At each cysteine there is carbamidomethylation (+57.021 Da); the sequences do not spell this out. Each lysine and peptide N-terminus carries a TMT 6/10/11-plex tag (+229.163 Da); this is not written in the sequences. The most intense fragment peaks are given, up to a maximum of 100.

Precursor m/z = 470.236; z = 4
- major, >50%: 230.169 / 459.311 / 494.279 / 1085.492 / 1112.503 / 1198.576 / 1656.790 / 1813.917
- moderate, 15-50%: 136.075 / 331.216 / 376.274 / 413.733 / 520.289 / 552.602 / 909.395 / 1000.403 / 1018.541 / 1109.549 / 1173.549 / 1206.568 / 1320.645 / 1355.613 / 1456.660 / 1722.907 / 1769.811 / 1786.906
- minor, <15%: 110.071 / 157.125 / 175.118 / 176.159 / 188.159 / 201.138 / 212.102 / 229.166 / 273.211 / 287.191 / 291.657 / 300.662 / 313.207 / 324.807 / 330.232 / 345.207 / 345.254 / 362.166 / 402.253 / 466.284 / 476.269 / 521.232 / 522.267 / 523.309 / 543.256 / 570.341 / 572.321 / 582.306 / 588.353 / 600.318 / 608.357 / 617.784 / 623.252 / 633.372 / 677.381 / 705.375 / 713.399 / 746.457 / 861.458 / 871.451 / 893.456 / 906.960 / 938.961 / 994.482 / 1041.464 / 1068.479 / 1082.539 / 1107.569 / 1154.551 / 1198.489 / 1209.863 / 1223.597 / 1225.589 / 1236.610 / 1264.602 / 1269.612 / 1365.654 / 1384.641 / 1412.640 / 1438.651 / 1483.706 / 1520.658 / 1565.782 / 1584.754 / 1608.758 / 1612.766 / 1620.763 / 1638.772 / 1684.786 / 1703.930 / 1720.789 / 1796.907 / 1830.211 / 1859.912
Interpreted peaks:
  376.274 y1
  523.309 y2
  1173.549 y7
  1384.641 y9
  331.216 b1
  494.279 b2
  705.375 b4
  1355.613 b9
  459.311 y2-CH4SO
  1109.549 y7-CH4SO
  1223.597 y8-CH4SO
  1320.645 y9-CH4SO
  1483.706 y10-CH4SO
  476.269 b2-H2O
  1438.651 b10-CH4SO
  466.284 a2
  677.381 a4
  136.075 imm Y
  230.169 cleaved tag
Candidate sequences:
* TYPNPCILEM[Oxidation]K + a calcium ion in place of two protons (+37.947 Da) (site open) | highly likely, 90%
Protein: Kazal-like domain-containing protein (NEMVEDRAFT_v1g113651, A7SCV8) | Residues: 184-194 | Organism: Nematostella vectensis

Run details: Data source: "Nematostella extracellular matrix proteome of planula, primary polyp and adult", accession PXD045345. The analysed material came from Nematostella vectensis. Digestion was done with trypsin. Mass spectrometer used: Q Exactive.